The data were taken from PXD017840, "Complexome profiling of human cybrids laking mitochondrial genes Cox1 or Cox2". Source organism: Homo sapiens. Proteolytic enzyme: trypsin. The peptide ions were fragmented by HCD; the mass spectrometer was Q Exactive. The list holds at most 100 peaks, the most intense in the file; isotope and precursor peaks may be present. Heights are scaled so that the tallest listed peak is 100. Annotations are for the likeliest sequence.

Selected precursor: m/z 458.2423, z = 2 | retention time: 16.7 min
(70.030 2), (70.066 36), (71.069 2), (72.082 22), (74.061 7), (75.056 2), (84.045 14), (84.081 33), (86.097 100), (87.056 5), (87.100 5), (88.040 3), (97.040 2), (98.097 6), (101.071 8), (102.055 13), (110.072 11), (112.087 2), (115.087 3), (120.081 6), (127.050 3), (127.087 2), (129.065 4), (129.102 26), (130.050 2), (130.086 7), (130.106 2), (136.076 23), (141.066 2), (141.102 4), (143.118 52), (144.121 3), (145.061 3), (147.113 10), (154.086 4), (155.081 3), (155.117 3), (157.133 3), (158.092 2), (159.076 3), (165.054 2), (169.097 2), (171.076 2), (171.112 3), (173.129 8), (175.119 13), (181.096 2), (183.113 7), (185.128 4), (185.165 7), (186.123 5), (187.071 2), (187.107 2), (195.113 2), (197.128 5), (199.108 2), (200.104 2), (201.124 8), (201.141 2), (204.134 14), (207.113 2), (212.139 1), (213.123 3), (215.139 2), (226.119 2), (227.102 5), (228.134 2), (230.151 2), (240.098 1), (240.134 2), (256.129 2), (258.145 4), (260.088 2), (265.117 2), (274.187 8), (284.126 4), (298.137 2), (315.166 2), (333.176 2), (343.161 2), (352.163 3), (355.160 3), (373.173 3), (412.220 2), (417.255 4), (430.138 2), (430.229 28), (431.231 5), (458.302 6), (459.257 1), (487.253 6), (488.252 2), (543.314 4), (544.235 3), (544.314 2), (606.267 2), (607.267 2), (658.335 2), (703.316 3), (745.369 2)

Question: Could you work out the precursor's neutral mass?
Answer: Mass (neutral) 914.470 Da, computed as (m/z − 1.00728) × 2.

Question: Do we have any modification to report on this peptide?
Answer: Yes, carbamidomethylation on the N-terminus.

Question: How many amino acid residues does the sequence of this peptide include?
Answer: Number of residues: 8.

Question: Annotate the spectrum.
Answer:
mz,ion
147.11,y1 +K
204.13,y2 +G
333.18,y3 +E
430.23,y4 +P
543.31,y5 +I
658.34,y6 +D
745.37,y7 +S
171.11,b1 +(+57.02)-L
258.15,b2 +S
373.17,b3 +D
129.10,y1-H2O
130.09,y1-NH3
186.12,y2-H2O
187.11,y2-NH3
315.17,y3-H2O
412.22,y4-H2O
240.13,b2-H2O
355.16,b3-H2O
143.12,a1
230.15,a2
159.08,int EG-CO
187.07,int EG
199.11,int PE-CO
227.10,int PE
284.13,int PEG
70.07,imm. P
84.05,imm. E-H2O
84.08,imm. K-NH3
86.10,imm. L/I
88.04,imm. D
102.06,imm. E
71.07,imm. P M+1
87.10,imm. L/I M+1
130.11,y1-H2O M+1
144.12,a1 M+1
431.23,y4 M+1
544.31,y5 M+1

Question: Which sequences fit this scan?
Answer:
1. (+57.02)-LSDIPEGK (highly likely, 90%)

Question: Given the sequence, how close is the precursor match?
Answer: Against the calculated m/z of 458.2427, the error is -0.9 ppm.

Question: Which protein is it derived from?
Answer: Putative cytochrome b-c1 complex subunit Rieske-like protein 1 (UQCRFS1P1, P0C7P4), residues 165 to 172; number of other genes with the same peptide: 1.

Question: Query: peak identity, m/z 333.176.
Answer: The signal at m/z 333.176 corresponds to y3, namely the last 3 residues (EGK), charge 1+.

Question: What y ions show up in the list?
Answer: y1, y2, y3, y4, y5, y6 and y7.